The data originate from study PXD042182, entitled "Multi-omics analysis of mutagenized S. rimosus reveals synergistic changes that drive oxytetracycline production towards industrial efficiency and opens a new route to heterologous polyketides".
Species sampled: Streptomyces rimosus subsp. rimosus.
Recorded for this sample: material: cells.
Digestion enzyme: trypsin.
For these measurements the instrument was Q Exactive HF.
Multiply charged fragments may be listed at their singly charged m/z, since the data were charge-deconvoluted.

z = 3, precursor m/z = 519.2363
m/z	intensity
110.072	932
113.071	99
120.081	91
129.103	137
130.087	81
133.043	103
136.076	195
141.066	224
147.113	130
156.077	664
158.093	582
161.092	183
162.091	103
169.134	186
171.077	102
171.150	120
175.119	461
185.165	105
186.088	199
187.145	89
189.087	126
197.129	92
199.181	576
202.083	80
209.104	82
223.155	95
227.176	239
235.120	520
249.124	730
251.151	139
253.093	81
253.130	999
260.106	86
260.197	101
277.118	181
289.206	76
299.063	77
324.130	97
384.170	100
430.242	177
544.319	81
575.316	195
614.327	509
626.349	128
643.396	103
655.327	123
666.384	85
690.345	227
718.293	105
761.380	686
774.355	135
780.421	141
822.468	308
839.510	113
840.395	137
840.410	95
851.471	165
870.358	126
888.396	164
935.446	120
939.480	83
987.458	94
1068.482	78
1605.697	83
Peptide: NANSAYHDTVVMPH (likely)
Annotation: 253.130 y(2); 110.072 Imm-H; 156.077 y(1); 158.093 a(2); 235.120 y(2)-H2O; 186.088 b(2); 136.076 Imm-Y; 935.446 y(8); 384.170 y(3)